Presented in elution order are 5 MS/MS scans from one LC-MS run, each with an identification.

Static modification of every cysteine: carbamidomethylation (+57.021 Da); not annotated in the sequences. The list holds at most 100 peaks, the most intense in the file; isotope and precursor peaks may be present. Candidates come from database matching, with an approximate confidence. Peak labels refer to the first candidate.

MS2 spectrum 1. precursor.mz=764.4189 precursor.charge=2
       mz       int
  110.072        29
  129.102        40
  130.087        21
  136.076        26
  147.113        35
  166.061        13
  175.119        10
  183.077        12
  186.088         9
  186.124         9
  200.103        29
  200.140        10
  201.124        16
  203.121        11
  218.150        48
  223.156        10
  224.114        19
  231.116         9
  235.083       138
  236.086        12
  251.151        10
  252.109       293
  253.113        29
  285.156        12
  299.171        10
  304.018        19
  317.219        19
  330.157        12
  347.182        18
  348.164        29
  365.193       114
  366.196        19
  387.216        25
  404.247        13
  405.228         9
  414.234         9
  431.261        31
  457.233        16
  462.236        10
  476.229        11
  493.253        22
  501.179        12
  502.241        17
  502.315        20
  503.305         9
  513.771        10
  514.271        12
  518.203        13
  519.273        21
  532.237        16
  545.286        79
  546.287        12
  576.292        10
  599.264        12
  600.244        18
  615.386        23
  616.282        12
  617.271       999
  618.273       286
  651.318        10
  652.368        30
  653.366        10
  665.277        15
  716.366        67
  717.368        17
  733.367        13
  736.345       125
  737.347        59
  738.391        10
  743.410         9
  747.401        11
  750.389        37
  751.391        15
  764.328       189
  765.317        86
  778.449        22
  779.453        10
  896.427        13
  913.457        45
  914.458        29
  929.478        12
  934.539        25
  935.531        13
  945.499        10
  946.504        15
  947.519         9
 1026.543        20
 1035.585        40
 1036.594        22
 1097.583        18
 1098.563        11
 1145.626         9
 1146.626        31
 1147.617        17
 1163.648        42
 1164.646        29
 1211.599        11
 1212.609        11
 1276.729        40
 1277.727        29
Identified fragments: y_1 +K at 147.11, y_2 +A at 218.15, y_3 +V at 317.22, y_4 +N at 431.26, y_6 +LA at 615.39, y_7 +Y at 778.45, y_9 +GV at 934.54, y_10 +T at 1035.59, y_11 +Q at 1163.65, y_12 +I at 1276.73, b_2 +NH at 252.11, b_3 +I at 365.19, b_4 +Q at 493.25, b_6 +TG at 651.32, b_7 +V at 750.39, b_8 +Y at 913.46, b_8(2+) at 457.23, b_9 +L at 1026.54, b_9(2+) at 513.77, b_10 +A at 1097.58, y_1-H2O at 129.10, y_1-NH3 at 130.09, y_2-H2O at 200.14, y_2-NH3 at 201.12, y_4-NH3 at 414.23, y_11-H2O at 1145.63, y_11-NH3 at 1146.63, b_2-NH3 at 235.08, b_3-H2O at 347.18, b_3-NH3 at 348.16, b_4-NH3 at 476.23, b_5-H2O at 576.29, b_7-NH3 at 733.37, b_8-NH3 at 896.43, a_2 at 224.11, int. AN at 186.09, int. HI-CO at 223.16, int. HI at 251.15, int. ANV at 285.16, int. LAN at 299.17, int. YLAN at 462.24, immonium H at 110.07, immonium Y at 136.08, b_2-NH3 13C at 236.09, b_2 13C at 253.11, b_3 13C at 366.20, b_9(2+) 13C at 514.27, b_7 13C at 751.39, y_7 13C at 779.45, b_8 13C at 914.46, y_10 13C at 1036.59, y_11 13C at 1164.65, y_12 13C at 1277.73
Suggested sequence: NHIQTGVYLANVAK
How sure: very strong

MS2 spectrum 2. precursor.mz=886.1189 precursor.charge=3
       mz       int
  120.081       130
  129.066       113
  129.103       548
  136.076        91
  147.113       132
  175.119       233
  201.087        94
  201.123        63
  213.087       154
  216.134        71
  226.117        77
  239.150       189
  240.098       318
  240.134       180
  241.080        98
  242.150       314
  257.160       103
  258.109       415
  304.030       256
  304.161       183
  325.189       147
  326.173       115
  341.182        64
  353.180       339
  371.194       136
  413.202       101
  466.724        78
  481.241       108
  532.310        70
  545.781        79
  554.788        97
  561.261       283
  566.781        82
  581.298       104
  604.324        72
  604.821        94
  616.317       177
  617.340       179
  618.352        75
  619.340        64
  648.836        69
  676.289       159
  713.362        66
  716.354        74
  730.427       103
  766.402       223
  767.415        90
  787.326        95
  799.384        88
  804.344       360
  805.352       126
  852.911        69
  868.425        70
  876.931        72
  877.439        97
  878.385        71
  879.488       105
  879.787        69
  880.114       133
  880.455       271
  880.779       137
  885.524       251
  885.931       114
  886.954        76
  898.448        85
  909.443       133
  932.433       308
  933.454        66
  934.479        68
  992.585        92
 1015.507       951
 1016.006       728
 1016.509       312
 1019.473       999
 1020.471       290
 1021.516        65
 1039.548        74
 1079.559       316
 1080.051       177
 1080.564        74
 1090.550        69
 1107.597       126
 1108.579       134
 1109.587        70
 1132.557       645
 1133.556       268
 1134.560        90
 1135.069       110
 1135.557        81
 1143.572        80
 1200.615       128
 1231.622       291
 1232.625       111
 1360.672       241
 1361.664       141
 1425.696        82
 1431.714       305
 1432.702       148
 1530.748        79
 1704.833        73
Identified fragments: y_1 +R at 175.12, y_2 +E at 304.16, y_4 +QE at 561.26, y_5 +D at 676.29, y_6 +Q at 804.34, y_7 +K at 932.43, y_7(2+) at 466.72, y_8 +S at 1019.47, y_9 +I at 1132.56, y_9(2+) at 566.78, y_10 +V at 1231.62, y_10(2+) at 616.32, y_11 +E at 1360.67, y_12 +A at 1431.71, y_12(2+) at 716.35, y_15 +SSV at 1704.83, y_15(2+) at 852.91, y_18(2+) +PDI at 1015.51, y_19(2+) +K at 1079.56, y_20(2+) +Q at 1143.57, b_2 +EQ at 258.11, b_3 +L at 371.19, b_9 at 1039.55, b_12(2+) +SVA at 648.84, b_13(2+) +E at 713.36, y_6-NH3 at 787.33, b_2-H2O at 240.10, b_2-NH3 at 241.08, b_3-H2O at 353.18, b_4-H2O at 481.24, b_9-H2O at 1021.52, b_10-H2O(2+) at 554.79, b_11-H2O(2+) at 604.32, prec-H2O(3+) at 880.11, int. AE at 201.09, int. IS at 201.12, int. PD at 213.09, int. SK at 216.13, int. QL at 242.15, int. QK at 257.16, int. KPD at 341.18, int. PDIS at 413.20, b_11-H2O(2+) 13C at 604.82, y_6 13C at 805.35, prec-H2O(3+) 13C at 880.46, y_18(2+) 13C at 1016.01, y_18(2+) 13C2 at 1016.51, y_8 13C at 1020.47, y_9 13C at 1133.56, y_9 13C2 at 1134.56, y_9 13C3 at 1135.56, y_10 13C at 1232.63, y_11 13C at 1361.66
Suggested sequence: EQLQKPDISSVAEVISKQDQEER
How sure: very strong
From protein: Uncharacterized protein (HCBAA847_0965, A0AAI8QGZ6); Species: Helicobacter cinaedi

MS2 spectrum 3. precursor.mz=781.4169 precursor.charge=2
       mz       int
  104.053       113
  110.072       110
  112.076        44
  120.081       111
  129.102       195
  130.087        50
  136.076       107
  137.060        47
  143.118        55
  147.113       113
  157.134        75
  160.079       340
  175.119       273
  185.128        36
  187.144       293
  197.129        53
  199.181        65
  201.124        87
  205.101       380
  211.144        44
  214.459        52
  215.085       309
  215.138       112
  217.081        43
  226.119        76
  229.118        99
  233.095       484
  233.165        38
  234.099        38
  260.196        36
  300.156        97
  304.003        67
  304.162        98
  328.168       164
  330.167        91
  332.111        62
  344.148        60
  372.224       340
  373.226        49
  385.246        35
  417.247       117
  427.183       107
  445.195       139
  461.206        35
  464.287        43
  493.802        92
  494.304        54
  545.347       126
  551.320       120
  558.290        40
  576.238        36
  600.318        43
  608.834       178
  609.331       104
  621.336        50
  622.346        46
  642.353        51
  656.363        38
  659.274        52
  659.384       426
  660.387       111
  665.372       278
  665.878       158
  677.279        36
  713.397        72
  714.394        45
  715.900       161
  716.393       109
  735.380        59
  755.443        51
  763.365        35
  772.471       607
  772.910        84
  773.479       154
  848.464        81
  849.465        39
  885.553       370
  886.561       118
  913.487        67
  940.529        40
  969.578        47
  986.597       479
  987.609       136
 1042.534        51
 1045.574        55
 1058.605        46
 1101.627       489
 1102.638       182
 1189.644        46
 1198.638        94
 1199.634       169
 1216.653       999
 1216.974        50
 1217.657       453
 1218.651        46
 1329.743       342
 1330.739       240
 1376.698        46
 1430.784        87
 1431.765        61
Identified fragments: y_1 +R at 175.12, y_2 +E at 304.16, y_3 +L at 417.25, y_4 +K at 545.35, y_5 +N at 659.38, y_6 +L at 772.47, y_7 +L at 885.55, y_8 +T at 986.60, y_8(2+) at 493.80, y_9 +D at 1101.63, y_9(2+) at 551.32, y_10 +D at 1216.65, y_10(2+) at 608.83, y_11 +I at 1329.74, y_11(2+) at 665.37, y_12 +T at 1430.78, y_12(2+) at 715.90, b_2 +MT at 233.10, b_4 +ID at 461.21, b_5 +D at 576.24, b_6 +T at 677.28, y_5-NH3 at 642.35, y_6-NH3 at 755.44, y_8-NH3 at 969.58, y_10-H2O at 1198.64, y_10-NH3 at 1199.63, y_10-NH3(2+) at 600.32, y_11-H2O(2+) at 656.36, b_2-H2O at 215.09, b_3-H2O at 328.17, b_6-H2O at 659.27, b_11-NH3(2+) at 621.34, a_2 at 205.10, prec-NH3(2+) at 772.91, int. TI-CO at 187.14, int. TI-H2O at 197.13, int. ID-CO at 201.12, int. TI at 215.14, int. DT at 217.08, int. ID at 229.12, int. TID at 330.17, int. DDT at 332.11, int. IDD at 344.15, int. TIDD at 445.20, immonium M at 104.05, b_2 13C at 234.10, y_8(2+) 13C at 494.30, y_10(2+) 13C at 609.33, y_5 13C at 660.39, y_11(2+) 13C at 665.88, y_6 13C at 773.48, y_7 13C at 886.56, y_8 13C at 987.61, y_9 13C at 1102.64, y_10 13C at 1217.66, y_10 13C2 at 1218.65, y_11 13C at 1330.74
Suggested sequence: MTIDDTLLNKLER
How sure: very strong
From protein: Aspartyl/glutamyl-tRNA(Asn/Gln) amidotransferase subunit C (gatC, A0AAI8QHW7); Species: Helicobacter cinaedi
Probably co-isolated: ALDIAHNLPLMPGAK [z=2] - y_1 at 147.11, b_2 at 185.13, b_3 at 300.16, y_4 at 372.22, y_7 at 713.40, b_7 at 735.38, b_8 at 848.46, y_9 at 940.53, b_10 at 1058.61, b_11 at 1189.64

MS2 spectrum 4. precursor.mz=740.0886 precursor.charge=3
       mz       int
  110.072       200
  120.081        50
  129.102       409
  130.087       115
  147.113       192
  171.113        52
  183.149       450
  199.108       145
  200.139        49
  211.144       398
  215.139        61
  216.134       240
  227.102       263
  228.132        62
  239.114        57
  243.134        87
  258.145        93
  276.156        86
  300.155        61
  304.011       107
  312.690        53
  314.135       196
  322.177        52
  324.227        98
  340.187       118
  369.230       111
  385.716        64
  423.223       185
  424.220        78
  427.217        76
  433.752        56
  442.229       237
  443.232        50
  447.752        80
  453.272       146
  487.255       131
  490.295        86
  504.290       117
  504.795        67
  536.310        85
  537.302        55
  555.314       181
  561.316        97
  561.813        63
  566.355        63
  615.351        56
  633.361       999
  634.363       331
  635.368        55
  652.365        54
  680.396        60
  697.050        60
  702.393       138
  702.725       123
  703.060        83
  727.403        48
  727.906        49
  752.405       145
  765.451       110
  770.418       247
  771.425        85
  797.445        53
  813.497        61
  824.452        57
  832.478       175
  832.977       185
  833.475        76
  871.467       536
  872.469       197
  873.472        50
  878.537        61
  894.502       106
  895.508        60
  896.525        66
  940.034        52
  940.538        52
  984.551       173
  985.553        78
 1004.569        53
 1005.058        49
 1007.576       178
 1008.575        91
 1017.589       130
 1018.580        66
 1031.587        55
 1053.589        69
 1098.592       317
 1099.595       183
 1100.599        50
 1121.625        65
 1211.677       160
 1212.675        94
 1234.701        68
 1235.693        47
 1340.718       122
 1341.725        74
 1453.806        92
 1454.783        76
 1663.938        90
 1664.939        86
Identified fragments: y_1 +K at 147.11, y_2 +E at 276.16, y_3 +F at 423.22, y_4 +L at 536.31, y_5 +P at 633.36, y_6 +H at 770.42, y_6(2+) at 385.72, y_7 +T at 871.47, y_8 +I at 984.55, y_9 +N at 1098.59, y_10 +L at 1211.68, y_11 +E at 1340.72, y_12 +L at 1453.81, y_12(2+) at 727.40, y_14 +PI at 1663.94, y_14(2+) at 832.48, y_15(2+) +K at 896.53, y_16(2+) +S at 940.03, y_17(2+) +E at 1004.57, y_18(3+) +P at 702.39, b_2 +LP at 211.14, b_3 +E at 340.19, b_4 +S at 427.22, b_5 +K at 555.31, b_6 +P at 652.37, b_7 +I at 765.45, b_8 +L at 878.54, b_9 +E at 1007.58, b_9(2+) at 504.29, b_11 +LN at 1234.70, y_1-H2O at 129.10, y_1-NH3 at 130.09, y_2-H2O at 258.15, y_5-H2O at 615.35, y_6-H2O at 752.41, b_3-H2O at 322.18, b_5-H2O at 537.30, a_2 at 183.15, int. PE-CO at 199.11, int. LN-CO at 200.14, int. IT at 215.14, int. SK at 216.13, int. PE at 227.10, int. LN at 228.13, int. TH at 239.11, int. LE at 243.13, int. PES at 314.14, int. PIL at 324.23, int. PESK at 442.23, int. PILE at 453.27, int. PLFE at 487.26, int. PILEL at 566.36, int. PILELN at 680.40, immonium H at 110.07, immonium F at 120.08, int. PESK 13C at 443.23, b_9(2+) 13C at 504.80, y_5 13C at 634.36, y_5 13C2 at 635.37, y_18(3+) 13C at 702.73, y_18(3+) 13C2 at 703.06, y_12(2+) 13C at 727.91, y_6 13C at 771.43, y_14(2+) 13C at 832.98, y_14(2+) 13C2 at 833.48, y_7 13C at 872.47, y_7 13C2 at 873.47, y_16(2+) 13C at 940.54, y_8 13C at 985.55, b_9 13C at 1008.58, y_9 13C at 1099.60, y_9 13C2 at 1100.60, y_10 13C at 1212.68, b_11 13C at 1235.69, y_11 13C at 1341.73, y_14 13C at 1664.94
Suggested sequence: LPESKPILELNITHPLFEK
How sure: very strong
From protein: Chaperone protein HtpG (htpG, A0AAI8MM16); Species: Helicobacter cinaedi

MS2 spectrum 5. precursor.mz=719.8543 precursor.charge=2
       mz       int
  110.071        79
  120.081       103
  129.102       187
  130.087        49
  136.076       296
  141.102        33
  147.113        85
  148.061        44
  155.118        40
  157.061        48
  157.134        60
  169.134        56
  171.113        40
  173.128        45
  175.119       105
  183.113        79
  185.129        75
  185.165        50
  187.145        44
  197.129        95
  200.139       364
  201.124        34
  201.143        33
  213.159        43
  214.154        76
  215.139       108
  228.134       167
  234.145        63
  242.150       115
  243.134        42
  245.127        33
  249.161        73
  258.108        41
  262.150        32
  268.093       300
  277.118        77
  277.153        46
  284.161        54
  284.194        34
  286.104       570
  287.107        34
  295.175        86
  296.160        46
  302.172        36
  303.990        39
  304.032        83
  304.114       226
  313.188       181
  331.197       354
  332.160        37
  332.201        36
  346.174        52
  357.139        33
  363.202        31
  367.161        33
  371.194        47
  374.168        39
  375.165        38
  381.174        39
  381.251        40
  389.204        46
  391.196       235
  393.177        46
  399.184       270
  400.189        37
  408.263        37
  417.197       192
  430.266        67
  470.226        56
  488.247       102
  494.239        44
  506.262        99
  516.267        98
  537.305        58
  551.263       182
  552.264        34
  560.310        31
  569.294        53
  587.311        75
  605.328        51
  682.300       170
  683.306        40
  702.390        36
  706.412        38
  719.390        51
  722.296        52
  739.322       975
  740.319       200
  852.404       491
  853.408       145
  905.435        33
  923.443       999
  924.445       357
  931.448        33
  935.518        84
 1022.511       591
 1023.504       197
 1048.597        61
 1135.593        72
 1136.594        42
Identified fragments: y_1 +R at 175.12, y_2 +S at 262.15, y_3 +T at 363.20, y_4 +M at 494.24, y_5 +G at 551.26, y_6 +M at 682.30, y_7 +G at 739.32, y_8 +I at 852.40, y_9 +A at 923.44, y_10 +V at 1022.51, y_11 +L at 1135.59, b_3 +DST at 304.11, b_4 +L at 417.20, b_5 +V at 516.27, b_6 +A at 587.31, y_2-NH3 at 245.13, y_3-NH3 at 346.17, y_7-NH3 at 722.30, y_9-H2O at 905.44, b_3-H2O at 286.10, b_4-H2O at 399.18, b_6-H2O at 569.29, a_4 at 389.20, int. AI-CO at 157.13, int. VA at 171.11, int. AI at 185.13, int. LV-CO at 185.17, int. TL-CO at 187.15, int. TL-H2O at 197.13, int. LV at 213.16, int. TL at 215.14, int. AIG at 242.15, int. STL-H2O at 284.16, int. STL at 302.17, b_3-H2O 13C at 287.11, b_4-H2O 13C at 400.19, y_5 13C at 552.26, y_6 13C at 683.31, y_7 13C at 740.32, y_8 13C at 853.41, y_9 13C at 924.45, y_11 13C at 1136.59
Suggested sequence: DSTLVAIGMGMTSR
How sure: very strong
From protein: Bifunctional purine biosynthesis protein PurH (purH, A0AAI8QHP0); Species: Helicobacter cinaedi
Probably co-isolated: NLYISAAYLVPSK [z=2] - y_1 at 147.11, b_2 at 228.13, y_2 at 234.15, y_3 at 331.20, b_3 at 391.20, y_4 at 430.27, y_6 at 706.41, y_9 at 935.52, y_10 at 1048.60

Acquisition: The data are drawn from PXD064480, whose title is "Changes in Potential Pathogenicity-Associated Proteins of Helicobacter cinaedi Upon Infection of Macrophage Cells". The sample analysed here came from Helicobacter cinaedi CCUG 18818 = ATCC BAA-847. The sample: strain: ATCC BAA-847. For digestion, trypsin was used. Tandem mass spectra were obtained on Q Exactive HF.